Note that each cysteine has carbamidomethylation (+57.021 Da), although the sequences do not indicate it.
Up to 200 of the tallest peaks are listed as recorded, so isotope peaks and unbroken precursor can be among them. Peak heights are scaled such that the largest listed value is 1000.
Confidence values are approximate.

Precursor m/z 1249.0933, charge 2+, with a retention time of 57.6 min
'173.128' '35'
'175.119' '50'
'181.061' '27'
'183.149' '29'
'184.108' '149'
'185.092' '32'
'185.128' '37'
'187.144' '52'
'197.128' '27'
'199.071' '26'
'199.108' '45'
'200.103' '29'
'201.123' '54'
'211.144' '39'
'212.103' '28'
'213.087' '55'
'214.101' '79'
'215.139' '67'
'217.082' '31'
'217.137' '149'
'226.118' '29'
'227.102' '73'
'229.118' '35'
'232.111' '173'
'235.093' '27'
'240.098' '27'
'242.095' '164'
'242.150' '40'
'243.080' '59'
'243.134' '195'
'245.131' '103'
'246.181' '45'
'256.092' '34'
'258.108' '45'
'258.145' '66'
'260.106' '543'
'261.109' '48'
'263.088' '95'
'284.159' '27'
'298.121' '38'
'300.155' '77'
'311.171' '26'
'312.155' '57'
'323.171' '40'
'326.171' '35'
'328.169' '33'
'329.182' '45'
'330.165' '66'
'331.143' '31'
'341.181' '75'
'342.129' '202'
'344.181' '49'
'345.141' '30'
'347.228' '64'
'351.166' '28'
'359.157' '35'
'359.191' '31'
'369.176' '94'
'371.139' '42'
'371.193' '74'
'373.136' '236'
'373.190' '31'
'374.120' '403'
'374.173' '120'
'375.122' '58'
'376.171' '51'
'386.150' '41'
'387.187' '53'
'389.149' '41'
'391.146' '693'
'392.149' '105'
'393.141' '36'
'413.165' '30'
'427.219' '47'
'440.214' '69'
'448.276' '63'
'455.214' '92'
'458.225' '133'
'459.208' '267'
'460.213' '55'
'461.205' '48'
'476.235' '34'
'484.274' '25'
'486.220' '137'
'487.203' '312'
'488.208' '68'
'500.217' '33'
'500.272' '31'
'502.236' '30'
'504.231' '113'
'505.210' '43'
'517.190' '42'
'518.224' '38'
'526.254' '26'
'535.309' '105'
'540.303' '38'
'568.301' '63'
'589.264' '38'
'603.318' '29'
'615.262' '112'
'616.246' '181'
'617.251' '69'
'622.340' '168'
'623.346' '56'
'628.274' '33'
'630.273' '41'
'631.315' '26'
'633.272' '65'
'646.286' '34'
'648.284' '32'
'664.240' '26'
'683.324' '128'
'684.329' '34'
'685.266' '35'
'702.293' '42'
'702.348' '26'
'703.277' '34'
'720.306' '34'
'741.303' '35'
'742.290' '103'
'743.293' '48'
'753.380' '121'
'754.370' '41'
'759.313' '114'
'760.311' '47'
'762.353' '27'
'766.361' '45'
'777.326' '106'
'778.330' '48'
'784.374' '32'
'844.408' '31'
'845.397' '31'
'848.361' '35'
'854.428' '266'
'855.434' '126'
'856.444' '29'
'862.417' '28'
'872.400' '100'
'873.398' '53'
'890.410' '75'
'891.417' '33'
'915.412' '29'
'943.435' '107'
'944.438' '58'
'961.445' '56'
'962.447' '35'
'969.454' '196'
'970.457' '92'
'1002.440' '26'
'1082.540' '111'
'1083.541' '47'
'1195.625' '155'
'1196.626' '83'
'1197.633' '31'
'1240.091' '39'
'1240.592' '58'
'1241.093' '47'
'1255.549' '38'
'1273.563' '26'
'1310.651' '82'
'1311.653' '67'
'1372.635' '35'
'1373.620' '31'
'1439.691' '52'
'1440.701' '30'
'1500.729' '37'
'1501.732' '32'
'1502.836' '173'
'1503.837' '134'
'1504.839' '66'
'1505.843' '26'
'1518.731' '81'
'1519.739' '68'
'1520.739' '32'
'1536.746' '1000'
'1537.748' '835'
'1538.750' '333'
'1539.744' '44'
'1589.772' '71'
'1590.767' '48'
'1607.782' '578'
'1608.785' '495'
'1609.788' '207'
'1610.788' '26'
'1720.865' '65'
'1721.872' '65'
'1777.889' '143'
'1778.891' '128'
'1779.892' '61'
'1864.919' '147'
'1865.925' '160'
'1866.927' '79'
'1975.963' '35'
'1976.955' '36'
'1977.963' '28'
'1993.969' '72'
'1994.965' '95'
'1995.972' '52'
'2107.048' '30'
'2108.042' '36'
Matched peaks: 173.128 [TV-CO internal], 185.128 [IA internal], 199.071 [ES-H2O internal], 199.108 [PE-CO internal], 201.123 [TV internal], 215.139 [IE-CO internal], 217.082 [ES internal], 217.137 [MI-CO internal], 227.102 [PE internal], 229.118 [DL internal], 232.111 [a2], 235.093 [MM-CO internal], 242.095 [b2-H2O], 242.150 [GIA internal], 243.080 [b2-NH3], 243.134 [IE internal], 245.131 [MI internal], 246.181 [y2], 258.145 [SGI internal], 260.106 [b2], 261.109 [b2+i], 263.088 [MM internal], 312.155 [IES-H2O internal], 329.182 [SGIA internal], 330.165 [IES internal], 342.129 [PED internal], 347.228 [y3], 373.136 [b3-H2O], 374.120 [b3-NH3], 374.173 [MIE internal], 375.122 [b3-NH3+i], 376.171 [MMI internal], 387.187 [IESG internal], 391.146 [b3], 392.149 [b3+i], 413.165 [APED internal], 448.276 [y4], 455.214 [PEDL internal], 461.205 [MIES internal], 476.235 [a4], 486.220 [b4-H2O], 487.203 [b4-NH3], 488.208 [b4-NH3+i], 504.231 [b4], 535.309 [y5], 568.301 [PEDLL internal], 615.262 [b5-H2O], 616.246 [b5-NH3], 617.251 [b5-NH3+i], 622.340 [y6], 623.346 [y6+i], 633.272 [b5], 683.324 [PEDLLD internal], 684.329 [PEDLLD internal+i], 702.293 [b6-H2O], 703.277 [b6-NH3], 720.306 [b6], 753.380 [y7], 759.313 [b7-H2O], 760.311 [b7-H2O+i], 777.326 [b7], 778.330 [b7+i], 854.428 [y8], 855.434 [y8+i], 856.444 [y8+2i], 862.417 [a8], 872.400 [b8-H2O], 873.398 [b8-H2O+i], 890.410 [b8], 891.417 [b8+i], 943.435 [b9-H2O], 944.438 [b9-H2O+i], 961.445 [b9], 962.447 [b9+i], 969.454 [y9], 970.457 [y9+i], 1082.540 [y10], 1083.541 [y10+i], 1195.625 [y11], 1196.626 [y11+i], 1197.633 [y11+2i], 1240.091 [precursor-H2O²⁺], 1240.592 [precursor-H2O²⁺+i], 1241.093 [precursor-H2O²⁺+2i], 1310.651 [y12], 1311.653 [y12+i], 1439.691 [y13], 1440.701 [y13+i], 1518.731 [y14-H2O], 1519.739 [y14-H2O+i], 1520.739 [y14-H2O+2i], 1536.746 [y14], 1537.748 [y14+i], 1538.750 [y14+2i], 1539.744 [y14+3i], 1589.772 [y15-H2O], 1590.767 [y15-H2O+i], 1607.782 [y15], 1608.785 [y15+i], 1609.788 [y15+2i], 1610.788 [y15+3i], 1720.865 [y16], 1721.872 [y16+i], 1777.889 [y17], 1778.891 [y17+i], 1779.892 [y17+2i], 1864.919 [y18], 1865.925 [y18+i], 1866.927 [y18+2i], 1975.963 [y19-H2O], 1976.955 [y19-H2O+i], 1977.963 [y19-H2O+2i], 1993.969 [y19], 1994.965 [y19+i], 1995.972 [y19+2i], 2107.048 [y20], 2108.042 [y20+i]
Plausible peptides:
1. QMMIESGIAPEDLLDTMSSTTVK | almost certain, 99%
Modified residues: none | Calculated mass: 2496.1798 Da | Precursor error: -3.1 ppm | Share of listed intensity explained: 78% | Bonds covered: 20 of 22 | Organism: Aliivibrio salmonicida | Measured neutral mass: 2496.172 Da | Stretches of unproven order: Q1-M2, V22-K23

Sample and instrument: The specimen is from Aliivibrio salmonicida LFI1238. Experimental condition: strain: LFI1238; medium: minimal medium with 1% beta-chitin as sole carbon source; time: mid-exponential phase. Proteins were proteolysed with trypsin. The instrument in this experiment was Q Exactive; ions were fragmented by HCD.